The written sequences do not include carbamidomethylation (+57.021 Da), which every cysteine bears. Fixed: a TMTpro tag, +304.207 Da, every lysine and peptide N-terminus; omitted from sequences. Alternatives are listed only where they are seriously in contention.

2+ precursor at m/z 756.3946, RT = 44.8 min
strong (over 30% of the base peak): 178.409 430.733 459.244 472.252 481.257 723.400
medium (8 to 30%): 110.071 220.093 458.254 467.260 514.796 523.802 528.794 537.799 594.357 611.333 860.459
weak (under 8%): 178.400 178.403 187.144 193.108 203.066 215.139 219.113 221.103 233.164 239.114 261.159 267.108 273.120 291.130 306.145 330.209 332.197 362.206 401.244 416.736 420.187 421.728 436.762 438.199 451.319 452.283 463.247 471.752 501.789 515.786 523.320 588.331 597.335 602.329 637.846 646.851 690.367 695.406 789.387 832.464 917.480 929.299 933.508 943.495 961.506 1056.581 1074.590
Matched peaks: 481.26 b6^2+, 472.25 b6-18^2+, 430.73 b5^2+, 723.40 b4, 528.79 b7-18^2+, 110.07 immonium H, 537.80 b7^2+, 611.33 b8^2+, 220.09 y2, 594.36 b3, 860.46 b5, 523.32 b2, 646.85 b9^2+, 832.46 a5, 961.51 b6, 452.28 b1, 695.41 a4, 602.33 b8-18^2+, 239.11 int. HT, 221.10 int. HT-18, 187.14 int. TI-28, 362.21 int. TIF, 215.14 int. TI, 219.11 int. FA, 943.50 b6-18, 306.15 int. FAS, 1074.59 b7, 261.16 int. IF, 421.73 b5-18^2+, 637.85 b9-18^2+, 933.51 a6, 291.13 y3, 1056.58 b7-18, 233.16 int. IF-28, 789.39 y7, 690.37 b10^2+, 420.19 y4-18, 267.11 int. EH, 203.07 y2-17, 438.20 y4, 332.20 int. IFA, 273.12 y3-18
Plausible peptides:
1. FAAEHTIFASN	very strong
Formula: C63[13C]7H103N15[15N]2O20 | Error: +0.4 ppm | Backbone bonds with an ion: 10 of 10 | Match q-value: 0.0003 | Protein's organism: Homo sapiens | Observed mass: 1510.775 Da | Termini: one end was not made by the enzyme | Stretches of unproven order: none

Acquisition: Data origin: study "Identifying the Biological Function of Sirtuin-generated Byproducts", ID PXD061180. Sample source (organism): Homo sapiens. The sample: strain: HCT116; material: cell lysate; extract: soluble fraction after 48-58 °C heat gradient; multiplexed treatments: water control, O-acetyl-ADP-ribose, ADP-ribose, nicotinamide, NAD, AMP (1 mM each). Enzyme used for proteolysis: trypsin. For these measurements the instrument was Orbitrap Fusion Lumos and fragmentation was done by HCD.